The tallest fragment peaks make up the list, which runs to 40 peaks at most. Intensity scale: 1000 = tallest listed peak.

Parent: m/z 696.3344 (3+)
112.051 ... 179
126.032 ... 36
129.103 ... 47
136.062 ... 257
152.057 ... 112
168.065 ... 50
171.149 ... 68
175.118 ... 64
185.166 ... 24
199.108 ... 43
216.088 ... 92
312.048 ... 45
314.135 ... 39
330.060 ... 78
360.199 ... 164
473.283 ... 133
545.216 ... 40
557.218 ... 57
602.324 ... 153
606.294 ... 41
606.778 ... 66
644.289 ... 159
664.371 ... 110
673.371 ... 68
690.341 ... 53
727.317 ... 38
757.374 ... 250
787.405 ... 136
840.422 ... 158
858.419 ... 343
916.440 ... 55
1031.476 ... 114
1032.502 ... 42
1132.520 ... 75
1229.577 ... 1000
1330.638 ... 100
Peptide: N[Deamidated]GKDEVLTPTDENAEIGQR
Certainty: 95%
Calculated monoisotopic mass: 2085.9815 Da; Cleavages seen: 12 of 18; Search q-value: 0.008; Stretches of unproven order: N1-E5, N13-A14, G17-Q18
Interpreted peaks:
175.12  y1
199.11  int(TP)
314.14  b6-NH3²⁺
360.20  y3
473.28  y4
545.22  b5
557.22  int(PTDEN)
602.32  y5
606.29  y11-H2O²⁺
606.78  y11-NH3²⁺
644.29  b6
757.37  b7
787.41  y7
858.42  b8
916.44  y8
1031.48  y9
1132.52  y10
1229.58  y11
1330.64  y12

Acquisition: The sample was obtained from Exaiptasia diaphana. Conditions of this sample: material: whole anemones; extract: TiO2 phosphopeptide enrichment after high pH fractionation. The peptides come from proteins digested with trypsin. Peaks come from MaxQuant's processed lists, in which most multiply charged fragments are given as 1+.